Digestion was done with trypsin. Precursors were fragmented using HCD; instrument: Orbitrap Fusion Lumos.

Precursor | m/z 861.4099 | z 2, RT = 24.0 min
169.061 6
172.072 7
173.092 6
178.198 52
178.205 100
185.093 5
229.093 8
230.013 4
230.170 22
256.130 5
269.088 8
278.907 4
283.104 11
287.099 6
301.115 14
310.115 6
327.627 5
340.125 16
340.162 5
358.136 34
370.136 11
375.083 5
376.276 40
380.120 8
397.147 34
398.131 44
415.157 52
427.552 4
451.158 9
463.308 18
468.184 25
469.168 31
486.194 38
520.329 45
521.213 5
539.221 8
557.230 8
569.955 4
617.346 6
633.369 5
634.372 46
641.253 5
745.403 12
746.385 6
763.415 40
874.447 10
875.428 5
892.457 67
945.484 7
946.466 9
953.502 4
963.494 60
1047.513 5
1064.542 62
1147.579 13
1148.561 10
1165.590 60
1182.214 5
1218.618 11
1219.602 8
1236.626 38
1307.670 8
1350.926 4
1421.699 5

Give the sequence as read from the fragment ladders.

The precursor sits at m/z 861.4099 with charge 2+, so the neutral mass is 1720.805 Da.

y series | from C-terminus | start H2O + H+ (19.018):
y1 376.276: +357.258 = K(+229.16)
y2 463.308: +87.032 = S
y3 520.329: +57.021 = G
y4 634.372: +114.043 = N
y5 763.415: +129.043 = E
y6 892.457: +129.042 = E
y7 963.494: +71.037 = A
y8 1064.542: +101.048 = T
y9 1165.590: +101.048 = T
y10 1236.626: +71.036 = A
y11 1307.670: +71.044 = A
y 1421.699: +114.029 = perhaps N, or G + G
Gap between the last y ion and the whole peptide (MH+): 300.11 = a gap that fits H + Y, or N + W (order open)

b ladder (N-terminus first), start = proton (1.007):
b 301.115: +300.108 = a gap that fits H + Y, or N + W (order open)
b 358.136: +57.021 = G
b 415.157: +57.021 = G
b 486.194: +71.037 = A
b 557.230: +71.036 = A

The steps fix {300.108}GGAATTAEENGSK(tmt), where a mass stands for residues that they leave open.

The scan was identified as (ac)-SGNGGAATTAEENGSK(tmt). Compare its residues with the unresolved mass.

Gap 300.108 -> (ac)-SGN (300.107)
The whole peptide comes to 1720.807 Da, against 1720.805 measured.

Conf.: 0.99
Peak identities: b2-H2O 169.061; int(GN) 172.072; int(AT) 173.092; int(GNG) 229.093; whole tag 230.170; b3-H2O 283.104; b3 301.115; b4-H2O 340.125; b4 358.136; y1 376.276; b5-H2O 397.147; b5-NH3 398.131; b5 415.157; y2 463.308; b6-H2O 468.184; b6-NH3 469.168; b6 486.194; y3 520.329; b7-H2O 539.221; b7 557.230; y4-NH3 617.346; y4 634.372; b8-NH3 641.253; y5-H2O 745.403; y5-NH3 746.385; y5 763.415; y6-H2O 874.447; y6-NH3 875.428; y6 892.457; y7-H2O 945.484; y7-NH3 946.466; y7 963.494; y8-NH3 1047.513; y8 1064.542; y9-H2O 1147.579; y9-NH3 1148.561; y9 1165.590; y10-H2O 1218.618; y10-NH3 1219.602; y10 1236.626; y11 1307.670; y13 1421.699